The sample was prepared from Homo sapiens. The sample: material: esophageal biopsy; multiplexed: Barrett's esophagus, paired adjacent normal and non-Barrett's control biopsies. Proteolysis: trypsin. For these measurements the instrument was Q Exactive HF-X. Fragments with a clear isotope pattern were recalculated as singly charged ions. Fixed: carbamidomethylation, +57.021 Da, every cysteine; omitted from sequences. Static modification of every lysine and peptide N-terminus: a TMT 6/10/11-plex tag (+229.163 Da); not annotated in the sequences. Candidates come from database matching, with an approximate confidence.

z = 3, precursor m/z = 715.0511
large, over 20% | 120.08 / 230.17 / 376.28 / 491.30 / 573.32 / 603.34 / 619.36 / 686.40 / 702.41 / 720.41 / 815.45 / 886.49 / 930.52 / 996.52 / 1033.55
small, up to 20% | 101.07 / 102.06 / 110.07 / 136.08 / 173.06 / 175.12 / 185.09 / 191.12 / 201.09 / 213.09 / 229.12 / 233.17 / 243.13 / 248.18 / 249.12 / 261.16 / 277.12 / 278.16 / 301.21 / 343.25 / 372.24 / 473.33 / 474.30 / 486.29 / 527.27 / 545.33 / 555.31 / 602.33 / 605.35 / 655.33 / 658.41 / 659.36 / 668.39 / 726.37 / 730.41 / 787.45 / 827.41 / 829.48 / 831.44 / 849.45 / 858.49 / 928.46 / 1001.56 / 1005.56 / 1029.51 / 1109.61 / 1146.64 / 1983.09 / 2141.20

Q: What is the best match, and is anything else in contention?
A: IMEVIDAITTTAQSHQR
Probability correct: 99%

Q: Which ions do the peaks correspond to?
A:
intact tag	230.17
b4	702.41
b3	603.34
b6	930.52
y9	1029.51
b7	1001.56
immonium H	110.07
immonium E	102.06
y8	928.46
y7	827.41
y6	726.37
y1	175.12
b1	343.25
y4	527.27
b2	474.30
y5	655.33
immonium Q	101.07
Further peaks fit a co-eluting peptide: AANSLEAFIFETQDK/3 at m/z 714.72, with b2 372.24, y1 376.28, b3 486.29, y2 491.30, b4 573.32, y3 619.36, b5 686.40, y4 720.41, b6 815.45, y5 849.45, b7 886.49, y6 996.52, b8 1033.55, y7 1109.61, b9 1146.64